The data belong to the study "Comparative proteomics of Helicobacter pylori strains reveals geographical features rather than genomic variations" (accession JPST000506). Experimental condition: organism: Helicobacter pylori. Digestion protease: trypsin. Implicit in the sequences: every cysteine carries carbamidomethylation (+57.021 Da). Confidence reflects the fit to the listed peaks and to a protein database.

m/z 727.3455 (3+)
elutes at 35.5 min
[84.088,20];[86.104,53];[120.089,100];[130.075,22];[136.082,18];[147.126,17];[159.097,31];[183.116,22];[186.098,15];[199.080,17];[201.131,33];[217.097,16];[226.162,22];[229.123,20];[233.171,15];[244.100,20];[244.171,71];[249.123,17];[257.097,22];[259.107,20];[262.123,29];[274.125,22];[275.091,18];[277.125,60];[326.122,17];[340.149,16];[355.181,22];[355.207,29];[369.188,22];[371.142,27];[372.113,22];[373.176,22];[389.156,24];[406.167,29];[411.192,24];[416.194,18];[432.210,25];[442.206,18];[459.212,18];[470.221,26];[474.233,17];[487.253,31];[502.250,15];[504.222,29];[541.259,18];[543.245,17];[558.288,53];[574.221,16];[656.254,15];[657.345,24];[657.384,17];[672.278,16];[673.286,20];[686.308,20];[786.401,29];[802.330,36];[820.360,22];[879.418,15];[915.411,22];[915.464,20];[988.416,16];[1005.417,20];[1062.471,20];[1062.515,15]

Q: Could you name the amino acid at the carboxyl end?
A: Lysine (K)

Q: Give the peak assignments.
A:
y2: 244.171
y5: 558.288
b7-H2O: 802.330
a1: 159.097
y4: 487.253
y3-H2O: 355.207
int FEE: 406.167
y7: 786.401
b3-H2O: 371.142
y4-NH3: 470.221
y6: 657.345
b3: 389.156
b2: 274.125
int SDLG: 373.176
b7: 820.360
b6: 673.286
y8: 915.464
b9: 1005.417
b5-H2O: 541.259
b9-NH3: 988.416
b6-NH3: 656.254
y9: 1062.515

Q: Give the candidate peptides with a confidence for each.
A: WSDLGNFNALFEEVANEPK (prob. 0.99)